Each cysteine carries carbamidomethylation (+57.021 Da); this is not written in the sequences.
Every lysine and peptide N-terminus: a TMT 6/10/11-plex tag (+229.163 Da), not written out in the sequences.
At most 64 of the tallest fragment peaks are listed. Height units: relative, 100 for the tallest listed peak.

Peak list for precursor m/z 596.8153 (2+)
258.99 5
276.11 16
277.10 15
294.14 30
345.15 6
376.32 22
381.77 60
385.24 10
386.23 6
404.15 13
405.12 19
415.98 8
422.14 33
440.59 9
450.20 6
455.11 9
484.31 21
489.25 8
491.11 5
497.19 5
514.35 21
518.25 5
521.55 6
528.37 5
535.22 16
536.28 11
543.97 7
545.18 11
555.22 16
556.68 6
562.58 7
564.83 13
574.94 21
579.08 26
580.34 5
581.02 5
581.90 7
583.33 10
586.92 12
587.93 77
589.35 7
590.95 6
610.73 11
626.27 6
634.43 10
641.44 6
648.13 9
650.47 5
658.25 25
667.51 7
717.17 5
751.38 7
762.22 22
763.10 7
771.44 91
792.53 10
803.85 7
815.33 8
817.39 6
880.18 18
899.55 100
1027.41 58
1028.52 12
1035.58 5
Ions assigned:
* 899.55 = b5
* 771.44 = b4
* 587.93 = precursor-H2O(2+)
* 1027.41 = b6
* 422.14 = y3
* 294.14 = y2
* 658.25 = b3
* 405.12 = y3-NH3
* 276.11 = y2-H2O
* 535.22 = y4
* 404.15 = y3-H2O
* 1028.52 = b6+i
* 545.18 = b2
* 648.13 = y5
* 518.25 = y4-NH3
Putative peptide: WELLQQM[+15.9949] (confident)
Molecular formula: C51[13C]4H86N11[15N]O15S
Error: -0.0 ppm
Explained intensity: 50%
Bonds covered: 5 of 6
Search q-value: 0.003
Taxon: Homo sapiens
Residues whose order the peaks leave open: W1-E2

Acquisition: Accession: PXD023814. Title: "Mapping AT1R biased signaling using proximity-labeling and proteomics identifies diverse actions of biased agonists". Sampled organism(s): Homo sapiens. Sample conditions: material: cells (streptavidin-enriched proximity-labeled proteins); genotype: doxycycline-inducible AT1R-APEX overexpression; extract: biotin-streptavidin enrichment; method: TMT multiplexed labeling, Orbitrap. Digested with trypsin. Peptides were fragmented with CID. Low-resolution MS/MS; allow 0.5 m/z on fragment masses.